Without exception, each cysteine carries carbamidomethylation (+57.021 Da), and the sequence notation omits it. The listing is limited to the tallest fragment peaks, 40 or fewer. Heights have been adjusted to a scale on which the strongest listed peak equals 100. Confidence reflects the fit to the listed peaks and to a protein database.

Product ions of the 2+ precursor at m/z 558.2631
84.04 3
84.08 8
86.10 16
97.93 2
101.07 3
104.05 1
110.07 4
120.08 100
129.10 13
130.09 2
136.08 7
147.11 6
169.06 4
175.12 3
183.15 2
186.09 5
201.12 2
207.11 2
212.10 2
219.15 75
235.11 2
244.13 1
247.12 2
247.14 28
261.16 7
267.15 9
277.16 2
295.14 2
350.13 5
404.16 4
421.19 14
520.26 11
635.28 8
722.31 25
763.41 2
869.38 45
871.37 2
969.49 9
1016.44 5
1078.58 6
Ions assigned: 147.11 y(1) +K; 261.16 y(2) +N; 421.19 y(3) +C; 520.26 y(4) +V; 635.28 y(5) +D; 722.31 y(6) +S; 869.38 y(7) +F; 1016.44 y(8) +F; 247.14 b(2) +VF; 129.10 y(1)-H2O; 130.09 y(1)-NH3; 244.13 y(2)-NH3; 404.16 y(3)-NH3; 219.15 a(2); 207.11 internal FS-CO; 235.11 internal FS; 267.15 internal FF-CO; 295.14 internal FF; 350.13 internal FSD; 84.08 imm. K-NH3; 120.08 imm. F
Leading candidate: VFFSDVCNK
Estimated probability: 99%
Monoisotopic mass: 1114.5117 Da
Precursor mass error: -0.1 ppm
Backbone bonds with an ion: 8 of 8
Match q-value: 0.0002
Protein match: Peptidase M24 domain-containing protein (NEMVEDRAFT_v1g171629, A7SKM1)
Residues: 267-275
Protein's organism: Nematostella vectensis
Observed mass: 1114.512 Da
Stretches of unproven order: none

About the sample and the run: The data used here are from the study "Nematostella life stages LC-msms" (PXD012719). Sample: Nematostella vectensis. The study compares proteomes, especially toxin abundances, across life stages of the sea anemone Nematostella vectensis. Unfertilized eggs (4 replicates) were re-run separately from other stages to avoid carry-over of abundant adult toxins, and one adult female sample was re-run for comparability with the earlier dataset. The proteins were cleaved with trypsin. The data come from Q Exactive. Where isotope peaks gave a fragment's charge, it was converted to its singly charged m/z.